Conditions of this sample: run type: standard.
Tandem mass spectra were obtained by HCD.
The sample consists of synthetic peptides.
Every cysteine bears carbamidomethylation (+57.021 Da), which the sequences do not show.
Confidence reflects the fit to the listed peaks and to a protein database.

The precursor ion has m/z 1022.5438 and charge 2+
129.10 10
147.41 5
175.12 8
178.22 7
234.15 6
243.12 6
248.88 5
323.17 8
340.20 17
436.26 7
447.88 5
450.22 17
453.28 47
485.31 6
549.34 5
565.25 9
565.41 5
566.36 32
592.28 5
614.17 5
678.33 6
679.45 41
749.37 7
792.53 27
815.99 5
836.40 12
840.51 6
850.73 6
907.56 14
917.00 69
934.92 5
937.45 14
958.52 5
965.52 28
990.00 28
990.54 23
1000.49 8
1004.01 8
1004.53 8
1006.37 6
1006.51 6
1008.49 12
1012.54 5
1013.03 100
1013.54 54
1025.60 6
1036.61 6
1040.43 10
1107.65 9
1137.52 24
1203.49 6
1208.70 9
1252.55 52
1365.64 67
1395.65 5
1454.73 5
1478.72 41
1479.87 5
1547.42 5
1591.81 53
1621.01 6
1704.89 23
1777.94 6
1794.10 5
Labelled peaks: 234.15 y2, 450.22 y4, 565.25 y5, 678.33 y6, 749.37 y7, 836.40 y8, 937.45 y9, 1008.49 y10, 1137.52 y11, 1252.55 y12, 1365.64 y13, 1478.72 y14, 1591.81 y15, 1704.89 y16, 917.00 y17++, 965.52 y18++, 340.20 b3, 453.28 b4, 566.36 b5, 679.45 b6, 792.53 b7, 907.56 b8, 1036.61 b9, 1107.65 b10, 1208.70 b11, 129.10 y1-H2O, 323.17 b3-NH3, 436.26 b4-NH3, 549.34 b5-NH3, 1013.54 parent-H2O++, 565.41 int(PKILI)
Best match: NPKILILDEATSALDSESK (very high, 99%)
Modified residues: none | Elemental formula: C88H150N22O33 | Calculated monoisotopic mass: 2043.0736 Da | Precursor mass error: -0.3 ppm | Share of listed intensity explained: 69% | Cleavages seen: 16 of 18 | Neutral mass: 2043.073 Da